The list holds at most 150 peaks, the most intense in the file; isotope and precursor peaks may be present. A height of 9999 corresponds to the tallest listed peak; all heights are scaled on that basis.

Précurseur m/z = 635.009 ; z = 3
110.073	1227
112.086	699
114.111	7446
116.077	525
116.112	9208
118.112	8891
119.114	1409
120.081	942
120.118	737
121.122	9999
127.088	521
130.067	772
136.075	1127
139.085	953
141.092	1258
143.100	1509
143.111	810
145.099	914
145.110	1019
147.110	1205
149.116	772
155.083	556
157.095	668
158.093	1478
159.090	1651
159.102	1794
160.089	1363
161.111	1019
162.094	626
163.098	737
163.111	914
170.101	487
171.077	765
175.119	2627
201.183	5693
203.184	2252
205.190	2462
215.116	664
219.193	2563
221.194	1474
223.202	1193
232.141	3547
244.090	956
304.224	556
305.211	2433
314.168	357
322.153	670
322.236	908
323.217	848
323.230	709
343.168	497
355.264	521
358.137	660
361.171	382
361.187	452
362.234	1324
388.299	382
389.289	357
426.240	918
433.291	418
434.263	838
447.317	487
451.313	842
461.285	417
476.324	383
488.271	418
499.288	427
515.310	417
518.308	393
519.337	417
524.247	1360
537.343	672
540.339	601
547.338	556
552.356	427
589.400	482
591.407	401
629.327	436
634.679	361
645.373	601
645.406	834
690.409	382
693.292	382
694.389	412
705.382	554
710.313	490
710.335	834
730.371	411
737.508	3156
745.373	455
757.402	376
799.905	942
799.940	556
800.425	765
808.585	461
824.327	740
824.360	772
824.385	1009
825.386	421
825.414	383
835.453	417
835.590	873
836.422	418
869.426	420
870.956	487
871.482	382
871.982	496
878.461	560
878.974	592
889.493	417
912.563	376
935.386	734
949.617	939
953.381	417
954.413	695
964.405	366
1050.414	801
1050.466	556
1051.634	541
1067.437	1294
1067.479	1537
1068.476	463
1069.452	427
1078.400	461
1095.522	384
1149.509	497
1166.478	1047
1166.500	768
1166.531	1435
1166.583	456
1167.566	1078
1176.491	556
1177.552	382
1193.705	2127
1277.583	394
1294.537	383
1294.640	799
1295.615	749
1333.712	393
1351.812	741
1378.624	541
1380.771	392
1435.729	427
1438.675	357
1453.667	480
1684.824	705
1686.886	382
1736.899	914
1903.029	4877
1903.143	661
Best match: (itraq8)-K(itraq8)VNENWYEGR
Conf.: secure
Modifications: an iTRAQ 8-plex tag on the N-terminus and an iTRAQ 8-plex tag on K1; Share of listed intensity explained: 46%; Bond coverage: 8 of 9; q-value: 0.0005; Protein: Sorbin and SH3 domain containing 3 (SORBS3, A0ABI8A3M1); Position in protein: 596-605; Species: Felis catus; Observed mass: 1902.005 Da
Fragment ions:
* 112.09 = Imm-R-NH3
* 114.11 = reporter
* 116.11 = reporter
* 118.11 = reporter
* 119.11 = reporter
* 120.12 = reporter
* 121.12 = reporter
* 136.08 = Imm-Y
* 158.09 = y1-NH3
* 159.09 = Imm-W
* 175.12 = y1
* 215.12 = y2-NH3
* 232.14 = y2
* 305.21 = tag ion
* 343.17 = y3-H2O
* 358.14 = internal-NEN
* 361.19 = y3
* 524.25 = y4
* 540.34 = b4^2
* 629.33 = parent-NH3^3
* 690.41 = b6^2
* 693.29 = y5-NH3
* 710.34 = y5
* 737.51 = b1
* 808.59 = a2
* 824.36 = y6
* 935.39 = y7-H2O
* 1050.41 = y8-NH3
* 1067.44 = y8
* 1149.51 = y9-NH3
* 1166.53 = y9
* 1193.71 = b5
* 1903.03 = parent

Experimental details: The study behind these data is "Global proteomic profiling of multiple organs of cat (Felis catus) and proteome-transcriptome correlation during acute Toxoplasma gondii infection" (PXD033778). Taxonomy: Felis catus. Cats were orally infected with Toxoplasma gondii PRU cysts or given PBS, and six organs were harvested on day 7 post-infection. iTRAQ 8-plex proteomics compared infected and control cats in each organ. The sample: time: 7 days post-infection. Proteolytic enzyme: trypsin. Acquisition was done on TripleTOF 5600.